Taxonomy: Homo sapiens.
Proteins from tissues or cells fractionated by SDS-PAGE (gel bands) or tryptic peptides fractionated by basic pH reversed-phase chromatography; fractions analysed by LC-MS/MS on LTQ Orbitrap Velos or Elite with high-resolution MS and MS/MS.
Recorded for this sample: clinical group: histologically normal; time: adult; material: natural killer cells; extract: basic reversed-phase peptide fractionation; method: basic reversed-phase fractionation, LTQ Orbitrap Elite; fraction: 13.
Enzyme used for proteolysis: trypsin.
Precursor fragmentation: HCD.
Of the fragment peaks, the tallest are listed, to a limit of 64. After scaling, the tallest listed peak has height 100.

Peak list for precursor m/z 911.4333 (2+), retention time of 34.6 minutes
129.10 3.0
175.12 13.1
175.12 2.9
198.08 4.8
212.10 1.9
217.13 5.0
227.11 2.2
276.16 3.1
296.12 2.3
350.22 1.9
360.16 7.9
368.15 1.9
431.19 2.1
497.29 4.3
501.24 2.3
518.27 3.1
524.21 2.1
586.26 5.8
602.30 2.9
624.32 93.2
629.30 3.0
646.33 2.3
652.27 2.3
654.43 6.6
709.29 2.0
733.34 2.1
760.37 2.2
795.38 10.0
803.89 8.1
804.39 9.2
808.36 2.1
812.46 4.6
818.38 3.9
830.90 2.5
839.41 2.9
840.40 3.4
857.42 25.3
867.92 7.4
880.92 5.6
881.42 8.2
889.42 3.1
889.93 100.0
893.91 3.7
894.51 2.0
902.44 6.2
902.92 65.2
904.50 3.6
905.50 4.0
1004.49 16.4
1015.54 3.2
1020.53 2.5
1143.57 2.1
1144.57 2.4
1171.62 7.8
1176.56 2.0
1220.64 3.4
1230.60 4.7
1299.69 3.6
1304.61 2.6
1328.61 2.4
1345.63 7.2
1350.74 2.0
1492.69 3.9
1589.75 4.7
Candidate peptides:
  [Carbamyl]-TAPFDSRFPNQNQTR [high]
Modifications: carbamylation on the N-terminus; Chemical formula: C77H116N26O26; Calculated mass: 1820.8554 Da; Share of listed intensity explained: 60%; Bonds covered: 10 of 14; Protein match: Cytochrome c oxidase subunit 6B1 (COX6B1, P14854); Observed mass: 1820.852 Da; Residues whose order the peaks leave open: P3-D5, S6-R7, N12-Q13
What each peak is: y1 = 175.12, y2 = 276.16, y4 = 518.27, y5 = 646.33, y6 = 760.37, y7 = 857.42, y8 = 1004.49, y10^2 = 624.32, y13^2 = 803.89, y14^2 = 839.41, b7 = 818.38, b10 = 1176.56, b11 = 1304.61, y4-NH3 = 501.24, y5-NH3 = 629.30, y7-NH3 = 840.40, y9-NH3 = 1143.57, y10-NH3 = 1230.60, y11-NH3 = 1345.63, y12-NH3 = 1492.69, y13-NH3 = 1589.75, y13-NH3^2 = 795.38, y14-NH3^2 = 830.90, b2-H2O = 198.08, precursor-H2O^2 = 902.44, precursor-NH3^2 = 902.92, PN internal = 212.10, PFD internal = 360.16, APFD internal = 431.19, y13^2 13C = 804.39, y9-NH3 13C = 1144.57